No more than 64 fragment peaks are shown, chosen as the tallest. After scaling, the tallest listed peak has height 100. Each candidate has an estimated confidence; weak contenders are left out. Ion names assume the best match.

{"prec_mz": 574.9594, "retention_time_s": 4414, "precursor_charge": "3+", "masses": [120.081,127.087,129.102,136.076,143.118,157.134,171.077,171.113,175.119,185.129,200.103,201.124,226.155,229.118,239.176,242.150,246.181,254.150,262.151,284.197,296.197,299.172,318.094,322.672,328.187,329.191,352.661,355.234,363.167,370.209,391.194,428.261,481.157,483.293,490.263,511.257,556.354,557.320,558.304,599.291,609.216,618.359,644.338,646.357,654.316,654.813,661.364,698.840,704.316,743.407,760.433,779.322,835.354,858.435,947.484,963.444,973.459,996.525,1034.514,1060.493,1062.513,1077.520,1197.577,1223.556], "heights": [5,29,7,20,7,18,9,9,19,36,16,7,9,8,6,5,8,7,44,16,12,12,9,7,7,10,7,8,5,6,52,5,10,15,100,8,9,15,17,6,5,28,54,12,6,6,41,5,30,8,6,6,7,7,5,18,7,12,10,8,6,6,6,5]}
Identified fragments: 175.119 [y1 +R]; 262.151 [y2 +S]; 391.194 [y3 +E]; 490.263 [y4 +V]; 661.364 [y5 +K[+43.0058]]; 760.433 [y6 +V]; 1077.520 [y9 +SDD]; 185.129 [b2 +IA]; 284.197 [b3 +V]; 355.234 [b4 +A]; 483.293 [b5 +Q]; 646.357 [b6 +Y]; 963.444 [b9 +SDD]; 1062.513 [b10 +V]; 644.338 [y5-NH3]; 322.672 [y5-NH3++]; 743.407 [y6-NH3]; 858.435 [y7-NH3]; 973.459 [y8-NH3]; 1060.493 [y9-NH3]; 1223.556 [y10-NH3]; 157.134 [a2]; 618.359 [a6]; 1034.514 [a10]; 143.118 [internal AV-CO]; 171.113 [internal AV]; 200.103 [internal AQ]; 201.124 [internal VE-CO]; 229.118 [internal VE]; 242.150 [internal AVA]; 299.172 [internal VAQ]; 318.094 [internal SDD]; 363.167 [internal AQY]; 370.209 [internal AVAQ]; 481.157 [internal YSDD]; 136.076 [immonium Y]
Ranked matches: {"IAVAQYSDDVK[+43.0058]VESR": "90%"}
Modifications: carbamylation on K11
Monoisotopic mass: 1721.8584 Da
Share of listed intensity explained: 71%
Cleavages seen: 11 of 14
Protein: Collagen alpha-3(VI) chain (COL6A3, P12111)
Position in protein: 875-889
Organism: Homo sapiens
Order not shown by the fragments: I1-A2, S7-D9

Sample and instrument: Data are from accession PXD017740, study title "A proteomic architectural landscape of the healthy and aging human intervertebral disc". The sample is from Homo sapiens. Digest: trypsin. Instrument: Orbitrap Fusion Lumos (fragmentation by HCD).